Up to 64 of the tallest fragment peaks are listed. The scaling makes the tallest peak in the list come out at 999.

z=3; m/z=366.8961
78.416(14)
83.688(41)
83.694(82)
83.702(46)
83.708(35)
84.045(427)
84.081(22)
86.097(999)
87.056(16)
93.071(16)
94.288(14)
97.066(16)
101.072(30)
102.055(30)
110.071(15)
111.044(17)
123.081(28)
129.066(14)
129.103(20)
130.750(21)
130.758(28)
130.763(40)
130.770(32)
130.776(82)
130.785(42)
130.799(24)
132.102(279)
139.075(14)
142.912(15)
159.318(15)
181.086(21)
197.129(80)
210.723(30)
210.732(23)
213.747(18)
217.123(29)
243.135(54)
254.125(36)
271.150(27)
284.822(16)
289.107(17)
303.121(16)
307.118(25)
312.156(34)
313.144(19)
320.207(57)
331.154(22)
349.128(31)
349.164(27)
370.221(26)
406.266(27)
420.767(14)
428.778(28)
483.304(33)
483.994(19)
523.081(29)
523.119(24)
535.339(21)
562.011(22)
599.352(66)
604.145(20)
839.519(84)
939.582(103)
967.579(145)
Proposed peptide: NRVLRISQL (99%)
Chemical formula: C47H87N17O13
Calculated mass: 1097.6669 Da
Share of listed intensity explained: 64%
Source protein: Peroxisome biogenesis factor 2 (PEX2, P28328)
Species: Homo sapiens
Precursor neutral mass: 1097.666 Da
Order taken from the database: N1-R2, I6-S7
Annotation: immonium Q-NH3 = 84.045, immonium L/I = 86.097, a1 = 87.056, immonium Q = 101.072, y1 = 132.102, y2-NH3 = 243.135, b2-NH3 = 254.125, b2 = 271.150, b5++ = 320.207, b3 = 370.221, b4 = 483.304, y5-NH3 = 599.352, b7 = 839.519, a8 = 939.582, b8 = 967.579

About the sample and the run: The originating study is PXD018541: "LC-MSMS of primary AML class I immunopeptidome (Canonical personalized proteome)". Organism of origin: Homo sapiens. About 98 million thawed leukemic blasts were snap-frozen. MHC class I peptides were immunopurified and analysed by label-free LC-MS/MS on a Q Exactive HF, mostly in two technical replicates per sample. Peptides analyzed as is, no protease digest. The mass spectrometer was Q Exactive HF.